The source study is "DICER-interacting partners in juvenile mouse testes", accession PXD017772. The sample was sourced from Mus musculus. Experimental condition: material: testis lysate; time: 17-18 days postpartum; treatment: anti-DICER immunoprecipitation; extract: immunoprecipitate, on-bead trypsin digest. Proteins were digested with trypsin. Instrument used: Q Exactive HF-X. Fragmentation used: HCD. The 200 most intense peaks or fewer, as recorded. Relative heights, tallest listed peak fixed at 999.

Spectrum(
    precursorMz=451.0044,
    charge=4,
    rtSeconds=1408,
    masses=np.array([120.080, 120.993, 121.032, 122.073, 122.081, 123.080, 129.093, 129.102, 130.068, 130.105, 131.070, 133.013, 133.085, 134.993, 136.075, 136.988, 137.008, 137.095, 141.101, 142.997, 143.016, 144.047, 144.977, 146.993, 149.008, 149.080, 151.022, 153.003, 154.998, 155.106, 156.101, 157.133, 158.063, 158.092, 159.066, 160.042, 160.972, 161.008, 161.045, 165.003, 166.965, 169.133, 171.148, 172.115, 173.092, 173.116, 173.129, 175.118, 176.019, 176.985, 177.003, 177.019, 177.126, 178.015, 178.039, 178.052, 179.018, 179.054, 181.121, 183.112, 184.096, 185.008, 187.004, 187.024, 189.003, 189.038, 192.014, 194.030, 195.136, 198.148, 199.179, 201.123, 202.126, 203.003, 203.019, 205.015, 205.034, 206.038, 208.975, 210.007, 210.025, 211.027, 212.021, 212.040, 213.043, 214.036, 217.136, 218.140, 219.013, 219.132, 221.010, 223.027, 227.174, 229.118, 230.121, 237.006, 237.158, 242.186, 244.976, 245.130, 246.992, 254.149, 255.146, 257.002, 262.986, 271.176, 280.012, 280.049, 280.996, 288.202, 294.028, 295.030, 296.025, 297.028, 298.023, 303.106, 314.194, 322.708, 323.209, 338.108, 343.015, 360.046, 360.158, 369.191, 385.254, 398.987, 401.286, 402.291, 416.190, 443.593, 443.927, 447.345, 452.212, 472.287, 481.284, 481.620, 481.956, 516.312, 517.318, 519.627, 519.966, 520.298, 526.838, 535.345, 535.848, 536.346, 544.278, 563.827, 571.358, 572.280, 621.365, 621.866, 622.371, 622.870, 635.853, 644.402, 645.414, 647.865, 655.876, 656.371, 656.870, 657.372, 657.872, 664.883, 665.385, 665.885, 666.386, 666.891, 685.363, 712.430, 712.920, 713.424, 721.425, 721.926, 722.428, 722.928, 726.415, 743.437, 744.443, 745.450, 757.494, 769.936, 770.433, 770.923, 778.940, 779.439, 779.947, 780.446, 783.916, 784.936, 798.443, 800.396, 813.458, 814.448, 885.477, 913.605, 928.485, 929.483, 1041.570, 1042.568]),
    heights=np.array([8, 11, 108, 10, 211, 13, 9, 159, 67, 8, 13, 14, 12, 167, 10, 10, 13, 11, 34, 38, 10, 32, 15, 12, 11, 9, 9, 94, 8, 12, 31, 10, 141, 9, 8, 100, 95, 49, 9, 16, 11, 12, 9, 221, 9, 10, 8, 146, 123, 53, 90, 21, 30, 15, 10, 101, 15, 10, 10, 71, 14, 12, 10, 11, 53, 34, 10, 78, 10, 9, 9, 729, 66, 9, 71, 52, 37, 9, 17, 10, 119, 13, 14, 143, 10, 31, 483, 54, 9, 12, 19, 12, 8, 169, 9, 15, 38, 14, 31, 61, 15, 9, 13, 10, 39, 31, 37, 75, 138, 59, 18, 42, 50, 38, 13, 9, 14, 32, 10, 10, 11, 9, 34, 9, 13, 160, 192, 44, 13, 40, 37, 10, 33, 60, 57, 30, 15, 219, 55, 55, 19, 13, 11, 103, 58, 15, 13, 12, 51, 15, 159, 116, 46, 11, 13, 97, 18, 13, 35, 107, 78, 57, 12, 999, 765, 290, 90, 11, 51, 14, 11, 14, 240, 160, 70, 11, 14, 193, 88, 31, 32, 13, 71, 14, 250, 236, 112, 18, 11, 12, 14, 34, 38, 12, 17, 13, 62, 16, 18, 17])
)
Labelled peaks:
175.12,y1
288.20,y2
401.29,y3
516.31,y4
644.40,y5
322.71,y5^2+
757.49,y6
535.35,y9^2+
621.37,y11^2+
664.88,y12^2+
443.59,y12^3+
721.43,y13^2+
481.28,y13^3+
778.94,y14^2+
519.63,y14^3+
245.13,b2
360.16,b3
158.09,y1-NH3
271.18,y2-NH3
314.19,y5-NH3^2+
655.88,y12-H2O^2+
656.37,y12-NH3^2+
712.92,y13-NH3^2+
769.94,y14-H2O^2+
770.43,y14-NH3^2+
217.14,a2
173.13,int IS-CO
183.11,int IS-H2O
199.18,int II-CO
201.12,int IS
227.17,int II
229.12,int LD
242.19,int LK
416.19,int SGDR
202.13,int IS isotope
218.14,a2 isotope
230.12,int LD isotope
323.21,y5^2+ isotope
402.29,y3 isotope
443.93,y12^3+ isotope
481.62,y13^3+ isotope
481.96,y13^3+ 2nd isotope
517.32,y4 isotope
519.97,y14^3+ isotope
520.30,y14^3+ 2nd isotope
535.85,y9^2+ isotope
536.35,y9^2+ 2nd isotope
621.87,y11^2+ isotope
622.37,y11^2+ 2nd isotope
622.87,y11^2+ 3rd isotope
656.87,y12-NH3^2+ isotope
657.37,y12-NH3^2+ 2nd isotope
657.87,y12-NH3^2+ 3rd isotope
665.39,y12^2+ isotope
665.89,y12^2+ 2nd isotope
666.39,y12^2+ 3rd isotope
713.42,y13-NH3^2+ isotope
721.93,y13^2+ isotope
722.43,y13^2+ 2nd isotope
722.93,y13^2+ 3rd isotope
779.44,y14^2+ isotope
779.95,y14^2+ 2nd isotope
780.45,y14^2+ 3rd isotope
Ranked matches:
1. MLDISGDRGVLKDIIR	99%
Calculated mass: 1799.9928 Da | Precursor mass error: -2.4 ppm | Share of listed intensity explained: 59% | Protein match: Inactive peptidyl-prolyl cis-trans isomerase FKBP6 (Fkbp6, Q91XW8) | Order not shown by the fragments: M1-L2, G6-D7, R8-V10